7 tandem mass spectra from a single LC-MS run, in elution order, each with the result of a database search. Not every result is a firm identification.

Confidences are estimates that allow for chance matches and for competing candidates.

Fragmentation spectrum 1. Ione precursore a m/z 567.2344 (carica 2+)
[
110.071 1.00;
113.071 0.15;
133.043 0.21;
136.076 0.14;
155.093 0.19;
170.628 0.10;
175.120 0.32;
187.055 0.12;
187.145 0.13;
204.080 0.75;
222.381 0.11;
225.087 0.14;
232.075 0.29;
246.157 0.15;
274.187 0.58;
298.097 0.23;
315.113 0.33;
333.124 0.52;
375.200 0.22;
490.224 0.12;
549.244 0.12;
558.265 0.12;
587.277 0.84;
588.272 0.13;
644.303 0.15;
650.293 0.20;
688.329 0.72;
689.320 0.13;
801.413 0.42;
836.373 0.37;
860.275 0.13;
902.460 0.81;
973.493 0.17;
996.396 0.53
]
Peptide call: HC(+57.02)WTC(+57.02)DVR (99%)
Residues whose order the peaks leave open: C5-D6
Fragment matches: 175.120 -> y1 | 274.187 -> y2 | 549.244 -> y4 | 650.293 -> y5 | 836.373 -> y6 | 996.396 -> y7 | 298.097 -> b2 | 860.275 -> b6 | 110.071 -> immonium H | 133.043 -> immonium C(cam)

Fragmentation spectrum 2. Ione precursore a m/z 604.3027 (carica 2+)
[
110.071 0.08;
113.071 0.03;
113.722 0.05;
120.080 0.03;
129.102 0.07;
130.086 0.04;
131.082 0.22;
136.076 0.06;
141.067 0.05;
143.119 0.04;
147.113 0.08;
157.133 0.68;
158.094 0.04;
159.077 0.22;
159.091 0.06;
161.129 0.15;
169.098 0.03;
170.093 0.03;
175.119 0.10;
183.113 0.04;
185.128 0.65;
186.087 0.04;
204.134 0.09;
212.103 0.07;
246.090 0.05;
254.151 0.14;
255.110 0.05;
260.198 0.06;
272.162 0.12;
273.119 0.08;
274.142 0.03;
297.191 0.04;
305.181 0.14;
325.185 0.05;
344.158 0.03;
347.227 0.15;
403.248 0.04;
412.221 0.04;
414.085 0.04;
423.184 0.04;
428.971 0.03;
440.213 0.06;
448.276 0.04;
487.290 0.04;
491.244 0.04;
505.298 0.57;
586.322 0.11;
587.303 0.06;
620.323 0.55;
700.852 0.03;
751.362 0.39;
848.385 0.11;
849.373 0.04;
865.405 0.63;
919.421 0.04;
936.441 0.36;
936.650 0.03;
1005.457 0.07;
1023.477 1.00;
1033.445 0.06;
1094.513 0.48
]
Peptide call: none found

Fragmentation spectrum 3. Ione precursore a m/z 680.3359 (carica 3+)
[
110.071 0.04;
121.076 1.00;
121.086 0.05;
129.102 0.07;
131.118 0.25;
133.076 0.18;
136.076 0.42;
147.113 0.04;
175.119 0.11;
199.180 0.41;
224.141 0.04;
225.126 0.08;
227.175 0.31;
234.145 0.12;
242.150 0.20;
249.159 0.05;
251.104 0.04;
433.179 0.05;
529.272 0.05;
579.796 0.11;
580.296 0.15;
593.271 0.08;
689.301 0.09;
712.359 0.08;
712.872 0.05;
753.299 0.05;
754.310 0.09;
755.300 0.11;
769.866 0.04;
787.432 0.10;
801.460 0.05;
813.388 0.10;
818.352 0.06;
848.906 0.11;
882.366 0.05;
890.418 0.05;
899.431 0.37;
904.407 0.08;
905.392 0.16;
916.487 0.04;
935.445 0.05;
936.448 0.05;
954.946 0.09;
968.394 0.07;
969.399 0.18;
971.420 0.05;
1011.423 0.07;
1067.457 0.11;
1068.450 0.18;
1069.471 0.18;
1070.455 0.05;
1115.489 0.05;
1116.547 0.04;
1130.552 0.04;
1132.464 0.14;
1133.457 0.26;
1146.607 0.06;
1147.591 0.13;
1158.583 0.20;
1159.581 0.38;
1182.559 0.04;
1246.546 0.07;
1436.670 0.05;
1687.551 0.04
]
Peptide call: unknown

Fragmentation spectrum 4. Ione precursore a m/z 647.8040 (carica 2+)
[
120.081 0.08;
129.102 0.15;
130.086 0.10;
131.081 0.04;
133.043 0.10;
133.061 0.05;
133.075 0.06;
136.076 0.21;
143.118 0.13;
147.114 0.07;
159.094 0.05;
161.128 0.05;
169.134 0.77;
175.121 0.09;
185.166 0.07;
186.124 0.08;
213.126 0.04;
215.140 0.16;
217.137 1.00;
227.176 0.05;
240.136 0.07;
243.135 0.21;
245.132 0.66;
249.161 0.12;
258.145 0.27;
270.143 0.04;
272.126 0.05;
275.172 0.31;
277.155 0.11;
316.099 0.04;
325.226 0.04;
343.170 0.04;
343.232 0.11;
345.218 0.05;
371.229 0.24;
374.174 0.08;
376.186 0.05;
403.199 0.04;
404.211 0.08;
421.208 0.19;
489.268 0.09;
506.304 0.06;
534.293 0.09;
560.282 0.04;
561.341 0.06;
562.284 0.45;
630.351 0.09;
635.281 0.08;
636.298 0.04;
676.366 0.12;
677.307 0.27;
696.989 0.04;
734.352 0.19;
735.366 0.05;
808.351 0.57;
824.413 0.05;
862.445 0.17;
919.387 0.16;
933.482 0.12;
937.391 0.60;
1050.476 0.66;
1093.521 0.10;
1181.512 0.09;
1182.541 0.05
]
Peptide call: LMIEMDGTENK(+14.02) (50%)
Fragment matches: 161.128 -> y1 | 275.172 -> y2 | 404.211 -> y3 | 562.284 -> y5 | 677.307 -> y6 | 808.351 -> y7 | 937.391 -> y8 | 1050.476 -> y9 | 1181.512 -> y10 | 245.132 -> b2 | 143.118 -> y1-H2O | 258.145 -> y2-NH3 | 919.387 -> y8-H2O | 217.137 -> a2 | 215.140 -> int. IE-CO | 243.135 -> int. IE | 374.174 -> int. MIE

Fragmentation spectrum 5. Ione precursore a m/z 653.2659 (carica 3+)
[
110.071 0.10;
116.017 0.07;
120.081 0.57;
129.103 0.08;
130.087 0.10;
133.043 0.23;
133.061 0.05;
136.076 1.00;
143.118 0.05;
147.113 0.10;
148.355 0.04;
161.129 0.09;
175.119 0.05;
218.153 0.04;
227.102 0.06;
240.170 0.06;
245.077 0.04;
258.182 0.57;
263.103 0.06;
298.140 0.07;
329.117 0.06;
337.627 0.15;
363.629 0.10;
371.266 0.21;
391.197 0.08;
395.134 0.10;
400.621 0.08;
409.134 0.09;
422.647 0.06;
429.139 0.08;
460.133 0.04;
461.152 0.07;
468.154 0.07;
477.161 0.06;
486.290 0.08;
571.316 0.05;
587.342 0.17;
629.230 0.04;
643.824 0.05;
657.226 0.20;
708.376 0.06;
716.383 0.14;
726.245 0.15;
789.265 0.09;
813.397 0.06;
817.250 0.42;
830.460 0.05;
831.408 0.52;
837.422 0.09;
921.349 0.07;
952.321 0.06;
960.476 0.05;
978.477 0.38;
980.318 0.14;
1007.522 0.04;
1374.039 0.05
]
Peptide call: no reliable match

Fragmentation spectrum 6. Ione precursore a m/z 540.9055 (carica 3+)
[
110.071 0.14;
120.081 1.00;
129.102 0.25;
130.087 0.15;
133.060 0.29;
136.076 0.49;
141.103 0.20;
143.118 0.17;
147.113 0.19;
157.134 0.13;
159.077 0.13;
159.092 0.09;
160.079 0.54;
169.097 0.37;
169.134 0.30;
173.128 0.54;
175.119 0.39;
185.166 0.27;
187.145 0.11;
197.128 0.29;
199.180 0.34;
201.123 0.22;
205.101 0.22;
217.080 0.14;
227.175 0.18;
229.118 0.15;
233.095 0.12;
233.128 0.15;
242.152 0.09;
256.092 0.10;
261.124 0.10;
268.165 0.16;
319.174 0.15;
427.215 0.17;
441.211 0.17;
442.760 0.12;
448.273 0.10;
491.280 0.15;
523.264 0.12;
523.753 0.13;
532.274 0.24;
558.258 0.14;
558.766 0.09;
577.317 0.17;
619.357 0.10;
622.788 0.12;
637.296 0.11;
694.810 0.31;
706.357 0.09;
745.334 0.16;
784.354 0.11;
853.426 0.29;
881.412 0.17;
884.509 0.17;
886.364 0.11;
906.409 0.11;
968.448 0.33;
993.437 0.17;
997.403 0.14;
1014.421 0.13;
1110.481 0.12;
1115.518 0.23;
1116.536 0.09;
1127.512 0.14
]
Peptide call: MTGSEFDFEEMK(+14.02)R (85%)
Residues whose order the peaks leave open: G3-S4, M11-K12
Fragment matches: 175.119 -> y1 | 448.273 -> y3 | 577.317 -> y4 | 706.357 -> y5 | 853.426 -> y6 | 427.215 -> y6++ | 968.448 -> y7 | 1115.518 -> y8 | 558.258 -> y8++ | 622.788 -> y9++ | 694.810 -> y11++ | 745.334 -> y12++ | 233.095 -> b2 | 205.101 -> a2 | 120.081 -> immonium F

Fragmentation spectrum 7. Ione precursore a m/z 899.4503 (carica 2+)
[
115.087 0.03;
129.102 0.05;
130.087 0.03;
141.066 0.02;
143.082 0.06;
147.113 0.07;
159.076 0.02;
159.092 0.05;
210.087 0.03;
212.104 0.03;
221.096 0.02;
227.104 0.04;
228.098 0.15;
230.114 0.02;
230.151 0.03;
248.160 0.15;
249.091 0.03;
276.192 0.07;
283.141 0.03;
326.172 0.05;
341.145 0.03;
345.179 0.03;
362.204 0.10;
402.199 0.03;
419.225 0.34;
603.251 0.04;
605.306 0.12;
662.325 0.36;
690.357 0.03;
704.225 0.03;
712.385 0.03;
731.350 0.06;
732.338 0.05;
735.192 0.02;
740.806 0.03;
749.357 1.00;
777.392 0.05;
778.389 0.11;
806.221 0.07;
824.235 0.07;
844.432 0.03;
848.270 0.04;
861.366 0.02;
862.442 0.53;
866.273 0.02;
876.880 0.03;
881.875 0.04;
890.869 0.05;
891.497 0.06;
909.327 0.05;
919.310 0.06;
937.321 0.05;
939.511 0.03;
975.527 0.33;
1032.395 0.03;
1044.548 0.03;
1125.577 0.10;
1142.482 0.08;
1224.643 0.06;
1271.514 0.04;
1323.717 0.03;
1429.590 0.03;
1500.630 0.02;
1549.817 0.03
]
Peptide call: M(+15.99)TPEVVGEQVTSYLTK (90%)
Residues whose order the peaks leave open: M1-T2, P3-E4, G7-E8, Q9-V10, T11-L14
Fragment matches: 147.113 -> y1 | 248.160 -> y2 | 712.385 -> y6 | 939.511 -> y8 | 1125.577 -> y10 | 1224.643 -> y11 | 1323.717 -> y12 | 1549.817 -> y14 | 249.091 -> b2 | 129.102 -> y1-H2O | 130.087 -> y1-NH3 | 230.151 -> y2-H2O | 221.096 -> a2

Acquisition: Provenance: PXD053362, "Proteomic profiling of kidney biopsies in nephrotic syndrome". Origin (species): Homo sapiens. Kidney biopsies from children and adults with idiopathic nephrotic syndrome, classified as minimal change disease or focal segmental glomerulosclerosis across three age groups, were laser-microdissected into glomeruli and tubulointerstitium and analysed by label-free proteomics. The aim was to find proteomic patterns related to histological pattern and age. Conditions of this sample: material: laser-microdissected kidney biopsy tissue (FFPE); clinical group: idiopathic nephrotic syndrome. The digest was prepared with trypsin. Fragmentation: HCD; instrument: Orbitrap Exploris 480.